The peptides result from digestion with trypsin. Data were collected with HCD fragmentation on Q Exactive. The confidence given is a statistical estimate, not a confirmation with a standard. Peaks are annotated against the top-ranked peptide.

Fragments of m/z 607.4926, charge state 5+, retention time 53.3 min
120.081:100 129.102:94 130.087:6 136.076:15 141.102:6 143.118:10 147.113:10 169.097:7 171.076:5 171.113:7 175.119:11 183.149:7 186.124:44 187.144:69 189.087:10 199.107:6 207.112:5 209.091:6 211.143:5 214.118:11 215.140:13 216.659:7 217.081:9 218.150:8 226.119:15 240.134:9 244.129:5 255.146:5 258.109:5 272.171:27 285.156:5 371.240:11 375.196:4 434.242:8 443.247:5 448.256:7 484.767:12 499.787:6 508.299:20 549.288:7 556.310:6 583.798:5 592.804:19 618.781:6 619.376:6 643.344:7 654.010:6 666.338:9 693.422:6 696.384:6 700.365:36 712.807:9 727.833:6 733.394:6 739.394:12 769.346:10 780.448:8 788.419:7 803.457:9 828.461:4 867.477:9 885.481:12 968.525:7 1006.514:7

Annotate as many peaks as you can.
175.119: y1; 272.171: y2; 371.240: y3; 186.124: y3²⁺; 508.299: y4; 693.422: y6; 780.448: y7; 867.477: y8; 434.242: y8²⁺; 968.525: y9; 484.767: y9²⁺; 549.288: y10²⁺; 592.804: y11²⁺; 666.338: y12²⁺; 211.143: b2; 618.781: b11²⁺; 727.833: b13²⁺; 255.146: y2-NH3; 583.798: y11-H2O²⁺; 769.346: b14-H2O²⁺; 183.149: a2; 171.076: int. TS-H2O; 171.113: int. PT-CO; 189.087: int. TS; 199.107: int. PT; 214.118: int. VN; 217.081: int. TD; 258.109: int. QE; 120.081: immonium F

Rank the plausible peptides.
IPTDQEVNDHSFATFFSETSSGKHVPR
Reliability: 0.99

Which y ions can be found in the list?
y1, y2, y3, y4, y6, y7, y8, y9, y10, y11 and y12.

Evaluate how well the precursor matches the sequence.
The calculated m/z comes out at 607.4926, for an error of +0.1 ppm.

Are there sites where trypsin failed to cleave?
The peptide has 1, after K23.

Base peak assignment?
m/z: 120.081 | Ion: immonium F | Description: the immonium ion of phenylalanine